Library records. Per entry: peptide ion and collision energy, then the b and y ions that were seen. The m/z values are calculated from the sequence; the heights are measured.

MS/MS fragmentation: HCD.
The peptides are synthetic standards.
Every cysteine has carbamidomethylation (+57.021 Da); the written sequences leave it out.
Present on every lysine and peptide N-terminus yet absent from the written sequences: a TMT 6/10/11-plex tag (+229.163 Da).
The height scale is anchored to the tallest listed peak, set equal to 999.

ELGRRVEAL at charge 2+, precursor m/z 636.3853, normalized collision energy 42
BEGIN PEAKS
132.102 / 220 "y(1)"
203.139 / 220 "y(2)"
343.213 / 110 "b(4)^2"
359.213 / 999 "b(1)"
400.741 / 480 "y(7)^2"
421.264 / 440 "b(5)^2"
457.283 / 470 "y(8)^2"
470.798 / 110 "b(6)^2"
472.297 / 400 "b(2)"
529.318 / 290 "b(3)"
535.319 / 729 "b(7)^2"
570.838 / 330 "b(8)^2"
587.351 / 410 "y(5)"
685.419 / 200 "b(4)"
743.452 / 60 "y(6)"
800.474 / 120 "y(7)"
913.558 / 230 "y(8)"
END PEAKS

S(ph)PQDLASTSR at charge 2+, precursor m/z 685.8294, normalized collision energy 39
BEGIN PEAKS
175.119 / 539 "y(1)"
262.151 / 110 "y(2)"
363.199 / 70 "y(3)"
397.169 / 569 "b(1)"
450.231 / 120 "y(4)"
487.749 / 40 "y(9)^2"
521.268 / 150 "y(5)"
634.352 / 999 "y(6)"
737.307 / 240 "b(4)"
749.379 / 210 "y(7)"
850.391 / 60 "b(5)"
877.437 / 120 "y(8)"
921.428 / 30 "b(6)"
974.490 / 779 "y(9)"
END PEAKS

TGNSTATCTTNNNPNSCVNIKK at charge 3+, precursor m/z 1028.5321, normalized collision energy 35
BEGIN PEAKS
331.218 / 140 "b(1)"
367.270 / 70 "y(2)^2"
376.276 / 519 "y(1)"
388.239 / 60 "b(2)"
423.812 / 50 "y(3)^2"
480.834 / 170 "y(4)^2"
502.282 / 220 "b(3)"
530.368 / 80 "y(5)^2"
589.314 / 230 "b(4)"
610.383 / 80 "y(6)^2"
653.899 / 160 "y(7)^2"
690.362 / 460 "b(5)"
733.534 / 559 "y(2)"
759.447 / 999 "y(9)^2"
761.399 / 639 "b(6)"
816.469 / 170 "y(10)^2"
846.618 / 220 "y(3)"
862.447 / 579 "b(7)"
873.490 / 90 "y(11)^2"
930.512 / 90 "y(12)^2"
960.661 / 490 "y(4)"
981.036 / 60 "y(13)^2"
1022.477 / 450 "b(8)"
1059.729 / 240 "y(5)"
1111.575 / 40 "y(15)^2"
1123.525 / 310 "b(9)"
1219.760 / 220 "y(6)"
1224.573 / 200 "b(10)"
1306.792 / 330 "y(7)"
1338.616 / 240 "b(11)"
1354.660 / 40 "b(21)^2"
1420.835 / 160 "y(8)"
1452.659 / 290 "b(12)"
1517.887 / 639 "y(9)"
1566.702 / 310 "b(13)"
1631.930 / 50 "y(10)"
1745.973 / 50 "y(11)"
END PEAKS